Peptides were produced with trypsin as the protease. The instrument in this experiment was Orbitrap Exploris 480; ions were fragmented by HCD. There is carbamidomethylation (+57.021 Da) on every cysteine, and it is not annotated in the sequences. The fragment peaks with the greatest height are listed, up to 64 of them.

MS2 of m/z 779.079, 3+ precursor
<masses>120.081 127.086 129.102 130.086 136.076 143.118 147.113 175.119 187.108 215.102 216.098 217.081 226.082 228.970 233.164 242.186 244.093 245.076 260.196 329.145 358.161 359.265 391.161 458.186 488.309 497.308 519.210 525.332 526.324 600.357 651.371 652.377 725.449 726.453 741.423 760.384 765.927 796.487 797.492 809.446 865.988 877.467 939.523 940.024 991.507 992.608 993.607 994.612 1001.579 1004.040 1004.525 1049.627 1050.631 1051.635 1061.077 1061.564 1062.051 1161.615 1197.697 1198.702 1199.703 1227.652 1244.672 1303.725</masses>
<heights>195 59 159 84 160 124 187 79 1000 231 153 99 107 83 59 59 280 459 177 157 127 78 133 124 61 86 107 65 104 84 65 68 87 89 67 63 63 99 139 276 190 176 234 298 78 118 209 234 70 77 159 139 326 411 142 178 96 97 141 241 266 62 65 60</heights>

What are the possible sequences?
1. DVNEFLSQVK[+14.0157]GLNPDYEIIK (prob. 0.90)

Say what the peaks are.
120.081 = immonium F, 129.102 = y1-H2O, 130.086 = y1-NH3, 136.076 = immonium Y, 147.113 = y1, 187.108 = a2, 215.102 = b2, 242.186 = y2-H2O, 260.196 = y2, 329.145 = b3, 391.161 = int. NEF, 458.186 = b4, 765.927 = y13²⁺, 809.446 = y14²⁺, 865.988 = y15²⁺, 877.467 = y7, 939.523 = y16²⁺, 940.024 = y16²⁺ M+1, 991.507 = y8, 1004.040 = y17²⁺, 1161.615 = y10, 1303.725 = y11

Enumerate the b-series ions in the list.
b2, b3 and b4.

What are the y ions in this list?
y1, y2, y7, y8, y10, y11, y13, y14, y15, y16 and y17.

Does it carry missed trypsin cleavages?
It has none.